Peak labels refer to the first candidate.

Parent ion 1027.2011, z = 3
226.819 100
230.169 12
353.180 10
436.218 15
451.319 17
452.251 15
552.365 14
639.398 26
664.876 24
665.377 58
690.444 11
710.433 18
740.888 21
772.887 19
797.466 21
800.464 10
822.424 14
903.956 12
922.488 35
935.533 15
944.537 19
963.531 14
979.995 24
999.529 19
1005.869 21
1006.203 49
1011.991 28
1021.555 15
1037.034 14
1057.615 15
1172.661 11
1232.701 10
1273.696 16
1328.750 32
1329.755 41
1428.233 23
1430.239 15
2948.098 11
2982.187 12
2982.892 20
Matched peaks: 451.319 is y1 +K(tmtpro), 552.365 is y2 +T, 639.398 is y3 +S, 710.433 is y4 +A, 797.466 is y5 +S, 944.537 is y6 +F, 1057.615 is y7 +I, 1273.696 is y9 +TD, 772.887 is b8(2+), 903.956 is b10(2+) +YV, 1011.991 is b12(2+) +TD, 1005.869 is precursor-64(3+), 1006.203 is precursor-64(3+) 13C
Peptide matches:
  (tmtpro)-GM(ox)ETK(tmtpro)EEDYVTDIFSASTK(tmtpro), probability 0.50
  (tmtpro)-GM(ox)ETK(tmtpro)EEDYVTDLFSASTK(tmtpro), probability 0.50

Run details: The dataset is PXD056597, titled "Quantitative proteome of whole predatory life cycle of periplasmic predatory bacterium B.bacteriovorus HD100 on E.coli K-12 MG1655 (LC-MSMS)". The sample comes from Bdellovibrio bacteriovorus HD100. Conditions of this sample: strain: HD100 and K-12 MG1655; material: cell pellet; genotype: wild type; medium: Ca/HEPES buffer. The proteins had been digested by trypsin. The mass spectrometer used for acquisition was Orbitrap Fusion Lumos.